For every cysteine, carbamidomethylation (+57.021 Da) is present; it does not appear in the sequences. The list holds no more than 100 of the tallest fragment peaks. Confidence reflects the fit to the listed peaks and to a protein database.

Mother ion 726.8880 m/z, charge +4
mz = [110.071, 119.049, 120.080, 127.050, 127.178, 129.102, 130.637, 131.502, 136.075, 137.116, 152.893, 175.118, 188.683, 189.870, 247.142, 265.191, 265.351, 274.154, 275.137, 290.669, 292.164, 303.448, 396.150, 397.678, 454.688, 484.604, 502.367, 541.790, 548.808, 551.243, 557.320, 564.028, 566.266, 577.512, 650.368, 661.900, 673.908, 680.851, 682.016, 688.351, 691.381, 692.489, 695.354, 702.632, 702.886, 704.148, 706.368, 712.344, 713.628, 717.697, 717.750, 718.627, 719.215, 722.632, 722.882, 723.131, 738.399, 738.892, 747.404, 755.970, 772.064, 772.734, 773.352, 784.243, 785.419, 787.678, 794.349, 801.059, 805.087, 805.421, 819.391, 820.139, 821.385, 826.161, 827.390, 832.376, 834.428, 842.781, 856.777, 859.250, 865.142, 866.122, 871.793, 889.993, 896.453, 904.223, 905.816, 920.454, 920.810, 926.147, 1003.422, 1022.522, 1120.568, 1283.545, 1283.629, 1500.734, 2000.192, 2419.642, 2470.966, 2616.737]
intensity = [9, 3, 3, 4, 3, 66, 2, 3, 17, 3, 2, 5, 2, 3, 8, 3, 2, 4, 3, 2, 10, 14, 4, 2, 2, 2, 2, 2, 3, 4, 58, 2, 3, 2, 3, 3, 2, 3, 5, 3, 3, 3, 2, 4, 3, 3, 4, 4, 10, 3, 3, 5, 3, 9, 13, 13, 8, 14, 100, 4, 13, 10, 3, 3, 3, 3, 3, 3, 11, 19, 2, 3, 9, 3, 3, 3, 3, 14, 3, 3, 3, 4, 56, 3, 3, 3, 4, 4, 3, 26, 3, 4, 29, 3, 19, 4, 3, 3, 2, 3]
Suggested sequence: KYSLVNRPPGPSDPPADHAVRPLHGAR
Conf.: 90%
Modified residues: none
Molecular formula: C128H202N42O36
Mass error: -1.3 ppm
Share of listed intensity explained: 55%
Cleavages seen: 10 of 26
Species: Homo sapiens
Neutral mass: 2903.523 Da
Residues the ladder does not order: N6-R7, P8-D13, P14-D17, H18-R21, P22-A26
Ion assignments: 747.404 (y14++), 557.320 (y10++), 871.793 (y25+++), 926.147 (y26+++), 805.421 (y23+++ 13C), 136.075 (Y immonium), 738.892 (y14-NH3++), 842.781 (y24+++), 722.882 (parent-NH3++++ 13C), 723.131 (parent-NH3++++ 13C2), 772.064 (y22+++), 805.087 (y23+++), 292.164 (b2), 722.632 (parent-NH3++++), 110.071 (H immonium), 738.399 (y14-H2O++), 175.118 (y1), 682.016 (y20+++), 1022.522 (y20++), 551.243 (int PPGPSD), 706.368 (b13++), 274.154 (b2-H2O), 650.368 (y6), 896.453 (b17++), 548.808 (y10-NH3++), 275.137 (b2-NH3)

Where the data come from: Organism: Homo sapiens. Experimental condition: strain: HEK293; material: cells; method: SILAC labelling; fraction: 10. The peptides come from proteins digested with trypsin. Ion dissociation was performed by HCD.